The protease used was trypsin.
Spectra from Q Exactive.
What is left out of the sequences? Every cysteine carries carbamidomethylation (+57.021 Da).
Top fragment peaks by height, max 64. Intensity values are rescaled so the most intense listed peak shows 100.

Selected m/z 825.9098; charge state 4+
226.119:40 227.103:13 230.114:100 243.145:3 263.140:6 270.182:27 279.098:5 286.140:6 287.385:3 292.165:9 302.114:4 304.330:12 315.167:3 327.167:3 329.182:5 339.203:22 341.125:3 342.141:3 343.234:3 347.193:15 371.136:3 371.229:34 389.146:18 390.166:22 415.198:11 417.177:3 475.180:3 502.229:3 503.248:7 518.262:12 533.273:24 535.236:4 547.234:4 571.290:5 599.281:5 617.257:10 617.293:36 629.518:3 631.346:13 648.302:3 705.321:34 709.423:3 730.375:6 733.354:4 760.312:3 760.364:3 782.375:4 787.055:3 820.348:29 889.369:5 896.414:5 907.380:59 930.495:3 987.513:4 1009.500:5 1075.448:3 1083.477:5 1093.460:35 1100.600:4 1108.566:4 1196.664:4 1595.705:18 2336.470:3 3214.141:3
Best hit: AVVTPQLYDIVNTYKPEYIWSDGDWEAK
Confidence in the match: 90%
Other candidates: -
Modifications: none
Calculated mass: 3299.6027 Da
Matched intensity: 68%
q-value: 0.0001
Neutral mass: 3299.610 Da
Residues the ladder does not order: A1-V3, P5-L7, Y8-D9, V11-K15, P16-I19, E26-K28
Ions assigned: y(3) at 347.193; y(4) at 533.273; y(5) at 648.302; y(6) at 705.321; y(7) at 820.348; y(8) at 907.380; y(9) at 1093.460; y(9) 2+ at 547.234; y(13) at 1595.705; b(3) at 270.182; b(4) at 371.229; b(7) at 709.423; b(9) at 987.513; b(10) at 1100.600; y(3)-H2O at 329.182; y(8)-H2O at 889.369; y(9)-H2O at 1075.448; a(4) at 343.234; internal PQ at 226.119; internal PE at 227.103; internal YD at 279.098; internal YK at 292.165; internal DW at 302.114; internal VNT at 315.167; internal TPQ at 327.167; internal PQL at 339.203; internal WSD-H2O at 371.136; internal WSD at 389.146; internal PEY at 390.166; internal IWSD at 502.229; internal PEYI at 503.248; internal YKPE at 518.262; internal PQLYD at 617.293; internal PQLYDI at 730.375